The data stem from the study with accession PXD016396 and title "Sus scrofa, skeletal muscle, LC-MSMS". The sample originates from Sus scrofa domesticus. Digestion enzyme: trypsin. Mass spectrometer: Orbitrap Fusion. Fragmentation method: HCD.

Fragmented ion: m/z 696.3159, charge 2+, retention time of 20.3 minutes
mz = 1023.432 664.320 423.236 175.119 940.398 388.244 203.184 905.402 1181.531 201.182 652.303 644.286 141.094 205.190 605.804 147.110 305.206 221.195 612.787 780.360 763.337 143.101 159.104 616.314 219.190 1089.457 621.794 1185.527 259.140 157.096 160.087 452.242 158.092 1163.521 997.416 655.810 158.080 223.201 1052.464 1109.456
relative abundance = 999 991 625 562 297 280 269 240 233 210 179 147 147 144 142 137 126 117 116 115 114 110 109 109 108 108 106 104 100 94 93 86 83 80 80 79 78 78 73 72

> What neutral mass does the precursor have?
Take the m/z, subtract 1.00728, multiply what remains by 2, and you get 1390.617 Da.

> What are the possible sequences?
[+304.2054]-M[+15.9949]C[+57.0215]QGGDFTR - firm

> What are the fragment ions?
y1	175.119
y3	423.236
y6	652.303
y7	780.360
y8	940.398
b1	452.242
y1-NH3	158.092
y2-NH3	259.140
y7-NH3	763.337
b6-CH4SO	905.402
parent-CH4SO(2+)	664.320

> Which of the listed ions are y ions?
y1, y3, y6, y7 and y8.

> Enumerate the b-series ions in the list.
b1.

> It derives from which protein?
Peptidyl-prolyl cis-trans isomerase A (PPIA, P62936), residues 61 to 69; number of other genes with the same peptide: 13.